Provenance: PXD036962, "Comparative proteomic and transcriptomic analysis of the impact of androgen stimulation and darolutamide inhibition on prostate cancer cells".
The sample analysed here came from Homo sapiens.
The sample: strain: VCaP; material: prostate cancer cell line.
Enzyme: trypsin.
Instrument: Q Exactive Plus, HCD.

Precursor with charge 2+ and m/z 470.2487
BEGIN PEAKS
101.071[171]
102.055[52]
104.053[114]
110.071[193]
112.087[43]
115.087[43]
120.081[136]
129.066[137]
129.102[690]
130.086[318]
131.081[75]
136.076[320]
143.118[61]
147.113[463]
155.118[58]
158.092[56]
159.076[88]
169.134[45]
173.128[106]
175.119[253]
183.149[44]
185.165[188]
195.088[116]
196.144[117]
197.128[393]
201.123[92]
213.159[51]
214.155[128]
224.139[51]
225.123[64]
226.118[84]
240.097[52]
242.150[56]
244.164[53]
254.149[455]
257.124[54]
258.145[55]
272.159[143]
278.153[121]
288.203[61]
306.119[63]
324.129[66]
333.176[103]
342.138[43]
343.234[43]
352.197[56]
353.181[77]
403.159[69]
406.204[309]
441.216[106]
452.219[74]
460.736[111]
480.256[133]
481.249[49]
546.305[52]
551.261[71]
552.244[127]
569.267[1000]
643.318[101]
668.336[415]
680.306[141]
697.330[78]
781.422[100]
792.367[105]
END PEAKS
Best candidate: ASLVYGSSR - 99%
Mods: none; Formula: C40H66N12O14; Theoretical neutral mass: 938.4821 Da; Share of listed intensity explained: 38%; Bond coverage: 5 of 8; Measured neutral mass: 938.483 Da; Order not fixed by the main ion series: A1-S2, G6-S8
Fragment matches: 112.09 -> immonium R-NH3, 131.08 -> a2, 136.08 -> immonium Y, 158.09 -> y1-NH3, 159.08 -> b2, 175.12 -> y1, 244.16 -> a3, 254.15 -> b3-H2O, 272.16 -> b3, 406.20 -> y4, 551.26 -> y5-H2O, 552.24 -> y5-NH3, 569.27 -> y5, 668.34 -> y6, 781.42 -> y7